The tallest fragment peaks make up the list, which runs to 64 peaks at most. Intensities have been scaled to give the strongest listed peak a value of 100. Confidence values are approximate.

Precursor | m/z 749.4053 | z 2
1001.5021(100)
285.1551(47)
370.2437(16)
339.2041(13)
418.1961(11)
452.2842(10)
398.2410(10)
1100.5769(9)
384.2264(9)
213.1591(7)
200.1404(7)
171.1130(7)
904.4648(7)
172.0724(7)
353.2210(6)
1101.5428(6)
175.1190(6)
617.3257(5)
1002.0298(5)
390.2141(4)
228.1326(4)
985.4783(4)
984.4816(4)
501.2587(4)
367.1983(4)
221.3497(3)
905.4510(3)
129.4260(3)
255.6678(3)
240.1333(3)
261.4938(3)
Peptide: LGNIVPGTEQVSQR (confidence 0.99)
Elemental formula: C63H108N20O22
Matched intensity: 78%
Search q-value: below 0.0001
Protein: Penicillin-binding protein 2x (pbpX, P14677)
Protein positions: 241-254
Organism: Streptococcus pneumoniae
Measured neutral mass: 1496.796 Da
Peaks accounted for:
175.12	y1 +R
390.21	y3 +SQ
617.33	y5 +QV
904.46	y8 +GTE
1001.50	y9 +P
501.26	y9++
1100.58	y10 +V
171.11	b2 +LG
285.16	b3 +N
398.24	b4 +I
984.48	y9-NH3
370.24	a4
172.07	int GN
200.14	int NI-CO
213.16	int IV
228.13	int NI
384.23	int GNIV
985.48	y9-NH3 iso1

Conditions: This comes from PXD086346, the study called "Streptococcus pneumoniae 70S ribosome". The sample analysed here came from Streptococcus pneumoniae TIGR4. Recorded for this sample: strain: TIGR4; material: purified 70S ribosome; genotype: wild type; extract: in-gel trypsin digest, three gel slices. The peptides come from proteins digested with trypsin. Data were collected on Q Exactive HF.